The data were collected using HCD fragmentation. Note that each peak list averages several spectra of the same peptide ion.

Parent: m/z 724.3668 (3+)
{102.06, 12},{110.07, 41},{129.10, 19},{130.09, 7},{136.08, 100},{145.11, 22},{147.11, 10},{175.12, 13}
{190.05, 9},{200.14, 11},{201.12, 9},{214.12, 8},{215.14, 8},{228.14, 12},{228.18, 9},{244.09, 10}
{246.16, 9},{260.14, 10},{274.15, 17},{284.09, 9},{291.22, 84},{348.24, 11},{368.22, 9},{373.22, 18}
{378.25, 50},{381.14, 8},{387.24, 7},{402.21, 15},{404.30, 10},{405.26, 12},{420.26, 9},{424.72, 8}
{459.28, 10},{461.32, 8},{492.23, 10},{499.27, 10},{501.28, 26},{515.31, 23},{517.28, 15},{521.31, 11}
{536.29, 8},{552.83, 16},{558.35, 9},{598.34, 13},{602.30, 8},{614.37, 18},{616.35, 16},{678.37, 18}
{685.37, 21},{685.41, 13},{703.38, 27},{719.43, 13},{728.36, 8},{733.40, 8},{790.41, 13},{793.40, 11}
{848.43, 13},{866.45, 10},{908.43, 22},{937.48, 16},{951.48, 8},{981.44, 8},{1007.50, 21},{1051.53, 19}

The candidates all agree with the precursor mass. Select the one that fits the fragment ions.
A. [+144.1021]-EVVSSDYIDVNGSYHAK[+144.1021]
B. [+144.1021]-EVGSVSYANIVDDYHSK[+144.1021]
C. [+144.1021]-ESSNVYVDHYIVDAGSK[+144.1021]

Choice B ([+144.1021]-EVGSVSYANIVDDYHSK[+144.1021]).

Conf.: 99%
Matched peaks:
102.06: Imm-E
110.07: Imm-H
136.08: Imm-Y
145.11: whole tag
200.14: int(NI-CO)
228.14: int(NI)
246.16: a(1)
274.15: b(1)
291.22: y(1)
373.22: b(2)
378.25: y(2)
499.27: b(4)-H2O
515.31: y(3)
517.28: b(4)
598.34: b(5)-H2O
616.35: b(5)
678.37: y(4)
685.37: b(6)-H2O
703.38: b(6)
793.40: y(5)
848.43: b(7)-H2O
866.45: b(7)
908.43: y(6)
937.48: b(8)
1007.50: y(7)
1051.53: b(9)